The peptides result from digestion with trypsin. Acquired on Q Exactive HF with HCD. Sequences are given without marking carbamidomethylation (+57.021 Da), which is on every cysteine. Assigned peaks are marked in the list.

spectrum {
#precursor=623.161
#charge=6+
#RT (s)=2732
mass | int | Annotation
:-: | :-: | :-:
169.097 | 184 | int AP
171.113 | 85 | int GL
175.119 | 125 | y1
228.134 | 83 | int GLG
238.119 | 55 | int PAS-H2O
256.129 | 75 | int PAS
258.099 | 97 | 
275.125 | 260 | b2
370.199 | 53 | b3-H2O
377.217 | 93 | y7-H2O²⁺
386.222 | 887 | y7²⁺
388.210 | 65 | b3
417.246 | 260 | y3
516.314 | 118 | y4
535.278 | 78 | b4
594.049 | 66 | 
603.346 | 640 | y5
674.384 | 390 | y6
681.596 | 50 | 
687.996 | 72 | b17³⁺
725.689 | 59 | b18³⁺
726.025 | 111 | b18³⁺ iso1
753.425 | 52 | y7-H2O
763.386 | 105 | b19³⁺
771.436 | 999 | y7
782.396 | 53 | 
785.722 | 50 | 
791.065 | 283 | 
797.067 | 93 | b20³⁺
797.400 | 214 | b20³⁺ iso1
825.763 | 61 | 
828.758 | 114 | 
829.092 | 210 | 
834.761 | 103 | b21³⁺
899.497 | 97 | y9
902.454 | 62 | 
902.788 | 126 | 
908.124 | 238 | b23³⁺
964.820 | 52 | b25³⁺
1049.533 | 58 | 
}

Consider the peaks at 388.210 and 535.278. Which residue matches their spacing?
The gap amounts to 147.068; the matching residue is phenylalanine (F) at residue mass 147.068.

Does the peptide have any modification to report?
No modification to report.

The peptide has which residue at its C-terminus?
R = arginine.

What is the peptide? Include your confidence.
HHIFFNNTGFHNHIAHHLLTLYGLGAPASVIER
P(correct): 0.99

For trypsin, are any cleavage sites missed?
None.

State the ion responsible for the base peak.
The peak at m/z 771.436 belongs to y7, i.e. the last 7 residues (PASVIER), charge 1+.

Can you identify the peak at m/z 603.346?
The peak at m/z 603.346 is the ion y5, which here means the last 5 residues (SVIER), charge 1+.

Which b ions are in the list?
b2, b3, b4, b17, b18, b19, b20, b21, b23 and b25.